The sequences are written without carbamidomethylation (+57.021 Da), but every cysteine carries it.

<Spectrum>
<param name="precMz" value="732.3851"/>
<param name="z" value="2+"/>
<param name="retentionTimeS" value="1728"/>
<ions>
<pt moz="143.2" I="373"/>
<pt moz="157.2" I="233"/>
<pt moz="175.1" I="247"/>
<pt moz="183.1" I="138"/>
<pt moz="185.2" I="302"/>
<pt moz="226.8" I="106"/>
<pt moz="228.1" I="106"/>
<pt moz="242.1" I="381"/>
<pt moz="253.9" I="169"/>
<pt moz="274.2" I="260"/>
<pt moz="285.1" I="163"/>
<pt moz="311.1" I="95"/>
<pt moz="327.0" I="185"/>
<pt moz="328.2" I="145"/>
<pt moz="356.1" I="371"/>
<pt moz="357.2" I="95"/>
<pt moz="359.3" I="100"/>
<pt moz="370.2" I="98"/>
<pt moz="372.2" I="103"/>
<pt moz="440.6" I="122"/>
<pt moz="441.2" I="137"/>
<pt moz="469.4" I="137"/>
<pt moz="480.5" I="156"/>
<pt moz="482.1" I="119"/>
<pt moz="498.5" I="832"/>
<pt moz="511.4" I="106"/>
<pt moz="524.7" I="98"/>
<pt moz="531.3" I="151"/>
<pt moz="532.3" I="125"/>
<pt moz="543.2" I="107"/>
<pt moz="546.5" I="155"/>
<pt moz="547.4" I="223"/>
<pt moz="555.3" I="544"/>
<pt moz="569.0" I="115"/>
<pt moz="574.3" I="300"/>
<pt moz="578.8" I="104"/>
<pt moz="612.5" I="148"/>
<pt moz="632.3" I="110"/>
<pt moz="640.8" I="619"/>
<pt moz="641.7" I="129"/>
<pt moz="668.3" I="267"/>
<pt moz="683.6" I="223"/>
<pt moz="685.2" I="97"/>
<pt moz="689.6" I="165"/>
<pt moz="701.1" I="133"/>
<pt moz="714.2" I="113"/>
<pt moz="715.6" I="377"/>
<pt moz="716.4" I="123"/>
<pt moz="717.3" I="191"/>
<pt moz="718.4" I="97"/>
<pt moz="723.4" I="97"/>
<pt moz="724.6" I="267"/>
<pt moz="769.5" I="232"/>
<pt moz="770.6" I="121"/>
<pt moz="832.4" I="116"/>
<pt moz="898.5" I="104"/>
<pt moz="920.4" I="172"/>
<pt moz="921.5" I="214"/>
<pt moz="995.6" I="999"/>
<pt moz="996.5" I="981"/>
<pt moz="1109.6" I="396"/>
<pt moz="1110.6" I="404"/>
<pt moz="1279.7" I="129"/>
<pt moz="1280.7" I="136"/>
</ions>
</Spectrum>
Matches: {"AIGINPETHQEVR": "99%"}
Mods: none; Molecular formula: C62H102N20O21; Precursor mass error: +1.9 ppm; Matched intensity: 38%; Cleavages seen: 10 of 12; Observed mass: 1462.756 Da
Peak labels:
| m/z | ion |
|---|---|
| 157.2 | a2+ or y1-H2O+ |
| 175.1 | y1+ |
| 185.2 | b2+ |
| 242.1 | b3+ |
| 274.2 | y2+ |
| 469.4 | b5+ |
| 498.5 | y8++ |
| 531.3 | y4+ |
| 555.3 | y9++ |
| 668.3 | y5+ |
| 723.4 | p-H2O++ |
| 769.5 | y6+ |
| 770.6 | y6+ M+1 |
| 898.5 | y7+ |
| 995.6 | y8+ |
| 1109.6 | y9+ |
| 1279.7 | y11+ |

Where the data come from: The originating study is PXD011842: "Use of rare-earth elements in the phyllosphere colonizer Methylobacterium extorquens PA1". The biological source of the sample is Methylorubrum extorquens PA1. Cells lysed in 8 M urea by sonication, reduced with TCEP, alkylated with iodoacetamide, trypsin-digested, C18-desalted; nanoLC on a 50 cm EASY-Spray C18 column, Orbitrap Fusion DDA top-speed with HCD and ion-trap MS2. Sample details: strain: PA1; material: bacterial cells. The proteins were cleaved with trypsin. Precursors were fragmented using HCD; instrument: Orbitrap Fusion. Expect fragment mass errors of up to 0.5 m/z.